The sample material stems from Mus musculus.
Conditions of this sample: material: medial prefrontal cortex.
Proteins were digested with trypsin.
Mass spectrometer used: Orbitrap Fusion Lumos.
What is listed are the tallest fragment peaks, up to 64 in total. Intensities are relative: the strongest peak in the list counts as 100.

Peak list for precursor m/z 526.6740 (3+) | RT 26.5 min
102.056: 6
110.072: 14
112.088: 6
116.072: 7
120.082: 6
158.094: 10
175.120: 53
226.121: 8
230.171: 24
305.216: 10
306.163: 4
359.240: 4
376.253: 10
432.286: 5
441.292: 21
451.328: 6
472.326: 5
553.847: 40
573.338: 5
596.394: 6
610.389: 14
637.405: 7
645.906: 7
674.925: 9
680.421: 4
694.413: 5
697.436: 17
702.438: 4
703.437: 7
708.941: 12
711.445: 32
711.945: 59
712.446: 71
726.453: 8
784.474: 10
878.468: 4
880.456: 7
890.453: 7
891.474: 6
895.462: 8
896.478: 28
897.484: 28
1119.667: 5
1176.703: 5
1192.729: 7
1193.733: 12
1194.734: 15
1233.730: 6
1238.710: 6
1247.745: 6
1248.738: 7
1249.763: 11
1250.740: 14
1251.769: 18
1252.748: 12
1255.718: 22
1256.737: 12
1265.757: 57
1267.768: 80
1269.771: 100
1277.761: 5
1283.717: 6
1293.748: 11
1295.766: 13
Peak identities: y1 +R at 175.120; y3 +AL at 359.240; y4 +L at 472.326; y6 +PQ at 697.436; y7 +S at 784.474; b3²⁺ +(tmtpro)-GK(tmtpro)S at 441.292; b5²⁺ +PQ at 553.847; b6²⁺ +L at 610.389; b7²⁺ +A at 645.906; b8²⁺ +L at 702.438; y1-NH3 at 158.094; y6-NH3 at 680.421; b3-H2O²⁺ at 432.286; immonium R-NH3 at 112.088; tag ion at 305.216
Best hit: (tmtpro)-GK(tmtpro)SPQLALR
P(correct): 0.99
Formula: C58[13C]14H126N16[15N]4O18
Theoretical neutral mass: 1576.9910 Da
Precursor mass error: +5.8 ppm
Cleavages seen: 6 of 8
Neutral mass: 1577.000 Da